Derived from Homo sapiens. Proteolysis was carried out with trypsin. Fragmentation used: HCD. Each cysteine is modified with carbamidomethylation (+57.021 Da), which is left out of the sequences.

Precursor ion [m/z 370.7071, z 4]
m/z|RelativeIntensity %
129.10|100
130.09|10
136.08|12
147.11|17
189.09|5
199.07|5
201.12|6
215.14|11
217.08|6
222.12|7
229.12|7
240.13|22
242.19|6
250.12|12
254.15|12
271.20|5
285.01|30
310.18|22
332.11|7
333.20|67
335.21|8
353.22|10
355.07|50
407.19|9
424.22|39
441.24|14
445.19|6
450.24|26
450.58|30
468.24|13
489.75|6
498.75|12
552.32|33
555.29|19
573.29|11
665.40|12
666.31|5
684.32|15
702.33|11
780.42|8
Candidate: LEKLDTDLKNYK
Match probability: 99%
Modifications: none; Monoisotopic mass: 1478.7981 Da; Precursor error: +0.8 ppm; Matched intensity: 63%; Protein: COP9 signalosome complex subunit 1 (GPS1, Q13098); Location: 142-153; Species: Homo sapiens; Order not fixed by the main ion series: L1-K3
Peak identities: {"147.11": "y1", "310.18": "y2", "424.22": "y3", "552.32": "y4", "665.40": "y5", "333.20": "y5^2+", "780.42": "y6", "441.24": "y7^2+", "498.75": "y8^2+", "555.29": "y9^2+", "129.10": "y1-18", "130.09": "y1-17", "407.19": "y3-17", "489.75": "y8-18^2+", "353.22": "b3-18", "215.14": "a2", "189.09": "internal DT-28", "199.07": "internal DT-18", "201.12": "internal LD-28", "217.08": "internal DT", "229.12": "internal LD", "242.19": "internal KL", "332.11": "internal DTD", "445.19": "internal LDTD", "136.08": "imm. Y"}